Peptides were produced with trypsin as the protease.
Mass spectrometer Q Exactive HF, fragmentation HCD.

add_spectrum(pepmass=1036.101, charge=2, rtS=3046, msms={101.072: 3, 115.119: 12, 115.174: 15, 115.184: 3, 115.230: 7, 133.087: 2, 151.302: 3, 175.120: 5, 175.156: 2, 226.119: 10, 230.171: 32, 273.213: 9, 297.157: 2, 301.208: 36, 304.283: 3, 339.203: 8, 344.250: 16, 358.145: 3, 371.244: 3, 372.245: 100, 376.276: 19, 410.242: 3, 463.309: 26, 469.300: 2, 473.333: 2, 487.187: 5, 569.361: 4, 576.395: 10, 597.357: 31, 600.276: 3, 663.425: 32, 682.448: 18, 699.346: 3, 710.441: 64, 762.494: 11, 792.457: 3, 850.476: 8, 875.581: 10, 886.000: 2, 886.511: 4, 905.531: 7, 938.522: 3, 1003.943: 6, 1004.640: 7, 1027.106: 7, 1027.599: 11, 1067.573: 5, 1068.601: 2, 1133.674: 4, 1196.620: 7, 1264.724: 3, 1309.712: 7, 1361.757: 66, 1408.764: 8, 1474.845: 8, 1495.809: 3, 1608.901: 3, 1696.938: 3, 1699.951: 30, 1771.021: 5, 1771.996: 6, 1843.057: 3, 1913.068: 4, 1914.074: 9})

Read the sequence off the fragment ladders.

The 2+ precursor ion, m/z 1036.101, has neutral mass 2070.187 Da.

y ladder as read from the C-terminus, with water plus a proton (19.018) as the base:
y1 376.276: +357.258 = K(+229.16)
y2 463.309: +87.033 = S
y3 576.395: +113.086 = L/I
y4 663.425: +87.030 = S
y5 762.494: +99.069 = V
y6 875.581: +113.087 = L/I
y8 1133.674: +258.093 = possibly E + E
y10 1361.757: +228.083 = a gap, perhaps M + P, or N + N
y11 1474.845: +113.088 = L/I
y13 1699.951: +225.106 = a gap, perhaps P + Q
Going from the last y ion to the whole peptide (MH+): 371.24 = possibly A + A, after taking off the terminal +229.16

b ladder as read from the N-terminus, with a proton (1.007) as the base:
b1 301.208: +300.201 = A with the terminal +229.16
b2 372.245: +71.037 = A
b3 469.300: +97.055 = P
b4 597.357: +128.057 = Q
b5 710.441: +113.084 = L/I
b? 1067.573: +357.132 = a stretch of undetermined residues
b? 1196.620: +129.047 = E
b? 1309.712: +113.092 = L/I
b? 1408.764: +99.052 = V
b? 1495.809: +87.045 = S
b? 1608.901: +113.092 = L/I
(MH+ - H2O) less the final b ion: 444.28 = a gap, perhaps K(+229.16) + S

From b 1067.573, y 1133.674 and the neutral mass: 129.04 = E

Putting the steps together: (tmt)-AAPQL<228.083>EELVSLSK(tmt). This is not a full sequence. Leu and Ile weigh the same, so both are written L.

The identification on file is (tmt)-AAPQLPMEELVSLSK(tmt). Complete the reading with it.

Gap 228.083 -> PM (228.093)
The whole peptide comes to 2070.180 Da, against 2070.187 measured.

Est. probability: 99%
Peak identities: y1+ 376.28; y2+ 463.31; y3+ 576.40; y4+ 663.43; y5+ 762.49; y6+ 875.58; y8+ 1133.67; y10+ 1361.76; y11+ 1474.85; y13+ 1699.95; y13++ 850.48; y14++ 886.00; b1+ 301.21; b2+ 372.25; b3+ 469.30; b4+ 597.36; b5+ 710.44; b8+ 1067.57; b9+ 1196.62; b10+ 1309.71; b11+ 1408.76; b12+ 1495.81; b13+ 1608.90; a1+ 273.21; a2+ 344.25; a4+ 569.36; a5+ 682.45; p-H2O++ 1027.11; p-NH3++ 1027.60; PQ internal 226.12; APQ internal 297.16; PQL internal 339.20; PME internal 358.15; APQL internal 410.24; PMEE internal 487.19; imm Q 101.07; tag ion 230.17